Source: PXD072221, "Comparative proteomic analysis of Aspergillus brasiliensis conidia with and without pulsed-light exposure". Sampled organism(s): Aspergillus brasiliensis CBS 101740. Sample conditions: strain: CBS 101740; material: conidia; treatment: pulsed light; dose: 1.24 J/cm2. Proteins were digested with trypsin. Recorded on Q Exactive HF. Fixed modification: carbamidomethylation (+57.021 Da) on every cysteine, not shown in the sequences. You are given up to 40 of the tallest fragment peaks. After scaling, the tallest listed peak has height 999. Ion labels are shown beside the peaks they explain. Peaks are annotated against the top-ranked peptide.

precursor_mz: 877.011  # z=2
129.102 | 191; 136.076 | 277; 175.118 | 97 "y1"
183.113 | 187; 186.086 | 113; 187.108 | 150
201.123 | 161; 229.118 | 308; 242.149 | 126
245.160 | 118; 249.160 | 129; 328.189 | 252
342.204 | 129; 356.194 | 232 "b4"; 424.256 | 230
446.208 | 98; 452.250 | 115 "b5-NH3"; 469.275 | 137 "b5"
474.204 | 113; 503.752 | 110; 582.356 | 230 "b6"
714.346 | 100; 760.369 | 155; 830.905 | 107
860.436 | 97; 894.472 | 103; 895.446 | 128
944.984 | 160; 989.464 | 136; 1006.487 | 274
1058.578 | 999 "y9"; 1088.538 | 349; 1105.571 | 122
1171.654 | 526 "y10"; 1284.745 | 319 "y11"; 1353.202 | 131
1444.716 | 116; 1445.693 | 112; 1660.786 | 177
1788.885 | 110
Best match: LGGQIILPATFAWIPR (90%)
Mods: none
Molecular formula: C85H133N21O19
Monoisotopic mass: 1752.0087 Da
Protein's organism: Aspergillus brasiliensis
Neutral mass: 1752.007 Da